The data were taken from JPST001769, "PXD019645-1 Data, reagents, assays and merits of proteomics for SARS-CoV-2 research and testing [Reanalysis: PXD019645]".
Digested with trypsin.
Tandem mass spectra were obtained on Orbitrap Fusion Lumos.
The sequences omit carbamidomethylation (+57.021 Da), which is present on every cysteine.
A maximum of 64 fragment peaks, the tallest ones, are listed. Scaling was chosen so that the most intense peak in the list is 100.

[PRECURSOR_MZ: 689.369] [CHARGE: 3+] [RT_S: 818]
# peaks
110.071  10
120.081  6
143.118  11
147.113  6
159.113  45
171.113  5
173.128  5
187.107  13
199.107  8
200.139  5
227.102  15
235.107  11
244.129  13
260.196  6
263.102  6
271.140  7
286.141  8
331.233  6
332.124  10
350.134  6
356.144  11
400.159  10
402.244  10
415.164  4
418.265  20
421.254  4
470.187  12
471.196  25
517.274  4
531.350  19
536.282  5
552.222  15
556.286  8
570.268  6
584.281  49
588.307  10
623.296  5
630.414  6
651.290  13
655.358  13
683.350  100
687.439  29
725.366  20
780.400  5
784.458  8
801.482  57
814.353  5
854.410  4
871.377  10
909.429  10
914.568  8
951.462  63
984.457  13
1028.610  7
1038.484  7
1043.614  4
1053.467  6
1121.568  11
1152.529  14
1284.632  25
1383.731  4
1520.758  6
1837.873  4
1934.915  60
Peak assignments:
  147.113 y1 +K
  260.196 y2 +L
  331.233 y3 +A
  418.265 y4 +S
  531.350 y5 +I
  630.414 y6 +V
  687.439 y7 +G
  801.482 y8 +N
  914.568 y9 +I
  1028.610 y10 +N
  1383.731 y13 +PEE
  263.102 b2 +FD
  400.159 b3 +H
  471.196 b4 +A
  584.281 b5 +L
  683.350 b6 +V
  780.400 b7 +P
  1038.484 b9 +EE
  1152.529 b10 +N
  784.458 y8-NH3
  235.107 a2
  556.286 a5
  655.358 a6
  199.107 internal PE-CO
  227.102 internal PE
  271.140 internal NGV
  356.144 internal PEE
  421.254 internal HALV
  470.187 internal PEEN
  110.071 imm(H)
  120.081 imm(F)
Top hit: FDHALVPEENINGVISALK, 0.99
Modified residues: none
Elemental formula: C93H148N24O29
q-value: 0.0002
Neutral mass: 2065.085 Da